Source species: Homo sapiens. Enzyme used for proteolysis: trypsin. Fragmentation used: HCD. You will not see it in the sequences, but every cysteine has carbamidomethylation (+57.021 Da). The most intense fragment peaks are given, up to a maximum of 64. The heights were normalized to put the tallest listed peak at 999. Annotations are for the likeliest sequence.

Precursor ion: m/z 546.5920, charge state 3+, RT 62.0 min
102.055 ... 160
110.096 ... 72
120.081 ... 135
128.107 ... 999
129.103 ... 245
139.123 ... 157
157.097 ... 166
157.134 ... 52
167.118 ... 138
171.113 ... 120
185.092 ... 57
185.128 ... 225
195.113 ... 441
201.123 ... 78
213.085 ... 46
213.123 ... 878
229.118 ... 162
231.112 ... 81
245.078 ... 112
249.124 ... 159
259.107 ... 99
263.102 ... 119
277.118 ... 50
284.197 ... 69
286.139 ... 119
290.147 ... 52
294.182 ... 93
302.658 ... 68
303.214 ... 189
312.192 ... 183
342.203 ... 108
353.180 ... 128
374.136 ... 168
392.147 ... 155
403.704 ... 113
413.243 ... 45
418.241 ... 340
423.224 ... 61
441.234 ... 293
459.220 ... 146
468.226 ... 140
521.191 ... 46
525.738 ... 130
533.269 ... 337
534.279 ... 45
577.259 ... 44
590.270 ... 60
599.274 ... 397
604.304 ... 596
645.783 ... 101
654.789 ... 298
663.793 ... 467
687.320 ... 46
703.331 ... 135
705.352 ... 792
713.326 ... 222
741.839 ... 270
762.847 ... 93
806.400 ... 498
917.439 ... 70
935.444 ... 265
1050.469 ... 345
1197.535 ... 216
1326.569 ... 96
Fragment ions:
303.214	y2+ +RK
418.241	y3+ +D
533.269	y4+ +D
604.304	y5+ +A
302.658	y5++
705.352	y6+ +T
353.180	y6++
806.400	y7+ +T
403.704	y7++
935.444	y8+ +E
468.226	y8++
1050.469	y9+ +D
525.738	y9++
1197.535	y10+ +F
599.274	y10++
1326.569	y11+ +E
663.793	y11++
713.326	y12++ +V
741.839	y13++ +G
213.123	b2+ +(ac)-LG
312.192	b3+ +V
441.234	b4+ +E
703.331	b6+ +FD
129.103	y1-H2O+
917.439	y8-H2O+
459.220	y8-H2O++
590.270	y10-H2O++
654.789	y11-H2O++
195.113	b2-H2O+
294.182	b3-H2O+
423.224	b4-H2O+
128.107	a1+
185.128	a2+
284.197	a3+
157.097	GV internal
201.123	VE-CO internal
229.118	VE internal
245.078	DE internal
249.124	EF-CO internal
259.107	EF-H2O internal
263.102	FD internal
277.118	EF internal
286.139	GVE internal
374.136	EFD-H2O internal
392.147	EFD internal
521.191	EFDE internal
102.055	immonium E
120.081	immonium F
Potential peptides:
* (ac)-LGVEFDETTADDRK, probability 0.99
Monoisotopic mass: 1636.7580 Da
Mass error: -2.4 ppm
Share of listed intensity explained: 90%
Bonds covered: 12 of 13
From protein: Fatty acid-binding protein, heart (FABP3, P05413)
Residues the ladder does not order: R13-K14